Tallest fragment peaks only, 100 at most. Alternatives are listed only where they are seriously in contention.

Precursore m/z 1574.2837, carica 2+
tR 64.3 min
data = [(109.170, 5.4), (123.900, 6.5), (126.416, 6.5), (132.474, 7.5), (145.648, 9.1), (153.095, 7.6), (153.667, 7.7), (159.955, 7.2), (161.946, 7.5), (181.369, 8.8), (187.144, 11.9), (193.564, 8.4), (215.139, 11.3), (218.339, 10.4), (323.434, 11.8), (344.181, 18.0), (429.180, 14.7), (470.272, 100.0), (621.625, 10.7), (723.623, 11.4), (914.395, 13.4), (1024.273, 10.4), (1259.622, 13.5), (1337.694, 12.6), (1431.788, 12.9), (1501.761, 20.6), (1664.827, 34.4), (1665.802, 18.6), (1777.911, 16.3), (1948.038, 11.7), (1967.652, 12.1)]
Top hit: TIELPAMEEGDALIYELNEANFTLPPTR
Certainty: 90%
Formula: C140H219N33O47S; Neutral mass: 3146.553 Da
Peak labels:
470.272,y4
1664.827,y14
1501.761,y13
344.181,b3
1777.911,y15
429.180,internal PAME
187.144,a2
215.139,b2

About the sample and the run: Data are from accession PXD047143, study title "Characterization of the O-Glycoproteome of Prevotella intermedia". The sample was prepared from Prevotella intermedia ATCC 25611 = DSM 20706. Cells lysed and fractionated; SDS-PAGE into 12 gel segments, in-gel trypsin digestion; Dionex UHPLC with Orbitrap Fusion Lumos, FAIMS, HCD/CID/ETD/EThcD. Sample conditions: strain: ATCC 25611. Digestion was done with trypsin. Spectra were acquired on Orbitrap Fusion Lumos.